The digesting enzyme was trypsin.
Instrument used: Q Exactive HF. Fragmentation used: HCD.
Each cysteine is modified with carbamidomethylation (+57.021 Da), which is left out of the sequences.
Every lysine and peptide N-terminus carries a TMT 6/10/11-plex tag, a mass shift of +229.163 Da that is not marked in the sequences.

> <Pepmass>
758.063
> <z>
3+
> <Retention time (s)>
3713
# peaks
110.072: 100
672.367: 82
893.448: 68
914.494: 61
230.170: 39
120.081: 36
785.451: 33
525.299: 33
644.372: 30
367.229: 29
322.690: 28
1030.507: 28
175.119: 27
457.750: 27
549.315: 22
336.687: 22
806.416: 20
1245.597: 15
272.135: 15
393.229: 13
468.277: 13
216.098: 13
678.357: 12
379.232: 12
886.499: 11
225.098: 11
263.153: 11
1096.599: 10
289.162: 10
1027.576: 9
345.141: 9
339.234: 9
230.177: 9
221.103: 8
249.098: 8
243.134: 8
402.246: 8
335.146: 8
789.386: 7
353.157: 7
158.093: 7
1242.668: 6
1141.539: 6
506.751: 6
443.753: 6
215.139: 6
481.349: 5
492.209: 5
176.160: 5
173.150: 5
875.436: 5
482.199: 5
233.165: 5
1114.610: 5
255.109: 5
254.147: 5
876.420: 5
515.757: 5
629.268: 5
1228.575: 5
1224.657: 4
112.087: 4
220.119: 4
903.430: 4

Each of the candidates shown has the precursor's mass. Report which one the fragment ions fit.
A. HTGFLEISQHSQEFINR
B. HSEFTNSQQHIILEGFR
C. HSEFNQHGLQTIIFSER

Result: A, HTGFLEISQHSQEFINR. Count the b and y ions that match: 23 for A, 2 for B and 2 for C.

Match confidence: 99%
Peak labels: immonium H = 110.072, immonium R-NH3 = 112.087, immonium F = 120.081, y1-NH3 = 158.093, y1 = 175.119, internal LE-CO = 215.139, internal SQ = 216.098, internal HS = 225.098, cleaved tag = 230.170, internal LE = 243.134, b3-H2O++ = 254.147, b3++ = 263.153, y2-NH3 = 272.135, y2 = 289.162, internal SQH-H2O = 335.146, b4++ = 336.687, a1 = 339.234, internal SQE = 345.141, internal SQH = 353.157, b1 = 367.229, b5++ = 393.229, y3 = 402.246, b6++ = 457.750, b2 = 468.277, internal HSQE = 482.199, internal SQEF = 492.209, y8-H2O++ = 506.751, y8++ = 515.757, b3 = 525.299, y4 = 549.315, a4 = 644.372, b4 = 672.367, y5 = 678.357, b5 = 785.451, y6-NH3 = 789.386, y6 = 806.416, y7-H2O = 875.436, y7-NH3 = 876.420, a6 = 886.499, y7 = 893.448, b6 = 914.494, b7 = 1027.576, y8 = 1030.507, b8-H2O = 1096.599, b8 = 1114.610, y9-NH3 = 1141.539, b9-H2O = 1224.657, y10-NH3 = 1228.575, b9 = 1242.668, y10 = 1245.597